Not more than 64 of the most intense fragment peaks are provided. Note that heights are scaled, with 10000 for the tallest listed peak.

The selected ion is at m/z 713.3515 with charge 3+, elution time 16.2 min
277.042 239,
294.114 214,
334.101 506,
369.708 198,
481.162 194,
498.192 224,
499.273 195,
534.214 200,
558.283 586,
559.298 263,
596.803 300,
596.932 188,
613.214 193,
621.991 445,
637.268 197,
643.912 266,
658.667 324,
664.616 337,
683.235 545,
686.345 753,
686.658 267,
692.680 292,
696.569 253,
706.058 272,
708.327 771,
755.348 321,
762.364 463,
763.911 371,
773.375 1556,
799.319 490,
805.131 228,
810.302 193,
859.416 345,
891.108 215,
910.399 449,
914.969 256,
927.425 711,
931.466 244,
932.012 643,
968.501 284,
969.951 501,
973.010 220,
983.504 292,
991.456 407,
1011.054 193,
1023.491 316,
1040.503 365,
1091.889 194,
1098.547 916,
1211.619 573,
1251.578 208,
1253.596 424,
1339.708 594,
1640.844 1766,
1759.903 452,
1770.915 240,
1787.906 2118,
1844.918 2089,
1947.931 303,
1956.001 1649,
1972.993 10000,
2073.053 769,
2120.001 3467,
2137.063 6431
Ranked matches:
1) AKKDDQSPLDIKVSDFGQM(ox) [0.99]
Calculated monoisotopic mass: 2137.0361 Da | Explained intensity: 58% | Source protein: Microtubule-associated protein 2 (Map2, P15146) | Measured neutral mass: 2137.033 Da | Order not fixed by the main ion series: A1-K2, K3-D5, P8-L9, V13-S14
Matched peaks: {"y2": 294.114, "y3-NH3": 334.101, "y4-NH3": 481.162, "y4": 498.192, "b5": 558.283, "y5": 613.214, "y6-NH3": 683.235, "b6": 686.345, "b7-H2O": 755.348, "b7": 773.375, "y7": 799.319, "y8-NH3": 910.399, "y8": 927.425, "y17++": 969.951, "b9": 983.504, "y9-NH3": 1023.491, "y9": 1040.503, "b10": 1098.547, "b11": 1211.619, "y11-NH3": 1251.578, "b12": 1339.708, "b15": 1640.844, "a16": 1759.903, "b16-NH3": 1770.915, "b16": 1787.906, "b17": 1844.918, "b18-NH3": 1956.001, "b18": 1972.993}

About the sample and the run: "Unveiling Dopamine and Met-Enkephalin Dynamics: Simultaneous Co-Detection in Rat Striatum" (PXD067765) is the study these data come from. Sample from Rattus norvegicus. Experimental condition: material: striatal slice releasate; extract: C18 microbead capture. The experiment did not involve protease digestion of the sample. Acquisition was done on timsTOF Pro 2.